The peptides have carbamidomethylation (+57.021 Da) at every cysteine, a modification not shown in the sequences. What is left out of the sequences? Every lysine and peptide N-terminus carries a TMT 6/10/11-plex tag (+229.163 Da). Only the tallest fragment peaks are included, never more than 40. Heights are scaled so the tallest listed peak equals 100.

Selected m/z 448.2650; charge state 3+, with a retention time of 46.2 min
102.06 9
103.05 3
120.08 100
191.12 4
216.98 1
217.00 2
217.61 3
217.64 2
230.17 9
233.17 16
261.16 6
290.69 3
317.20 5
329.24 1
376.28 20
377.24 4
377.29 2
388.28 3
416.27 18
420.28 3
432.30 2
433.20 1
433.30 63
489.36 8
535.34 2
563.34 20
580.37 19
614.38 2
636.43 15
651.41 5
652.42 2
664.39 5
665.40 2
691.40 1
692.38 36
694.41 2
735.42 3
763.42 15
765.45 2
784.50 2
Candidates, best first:
- SVFEAFGK (confidence 99%)
Calculated mass: 1341.7698 Da | Precursor error: +2.5 ppm | Matched intensity: 79% | Bond coverage: 7 of 7 | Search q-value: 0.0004 | Source protein: Poly(U)-binding-splicing factor PUF60 (Puf60, Q9WV25) | Position in protein: 249-256 | Taxon: Rattus norvegicus | Neutral mass: 1341.773 Da
Peak identities:
102.06 9 immonium E
103.05 3 unassigned
120.08 100 immonium F
191.12 4 unassigned
216.98 1 unassigned
217.00 2 unassigned
217.61 3 unassigned
217.64 2 unassigned
230.17 9 intact tag
233.17 16 unassigned
261.16 6 unassigned
290.69 3 y3 2+
317.20 5 b1
329.24 1 unassigned
376.28 20 y1
377.24 4 unassigned
377.29 2 unassigned
388.28 3 a2
416.27 18 b2
420.28 3 unassigned
432.30 2 unassigned
433.20 1 unassigned
433.30 63 y2
489.36 8 unassigned
535.34 2 a3
563.34 20 b3
580.37 19 y3
614.38 2 unassigned
636.43 15 unassigned
651.41 5 y4
652.42 2 unassigned
664.39 5 a4
665.40 2 unassigned
691.40 1 unassigned
692.38 36 b4
694.41 2 unassigned
735.42 3 a5
763.42 15 b5
765.45 2 unassigned
784.50 2 unassigned

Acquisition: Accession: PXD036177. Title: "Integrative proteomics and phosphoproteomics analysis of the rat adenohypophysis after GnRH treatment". The sample was sourced from Rattus norvegicus. Sample conditions: material: adenohypophysis; multiplexed conditions: negative control and GnRH (gonadorelin) treated. Enzyme: trypsin. Fragmentation was carried out by HCD, with Q Exactive HF as the instrument.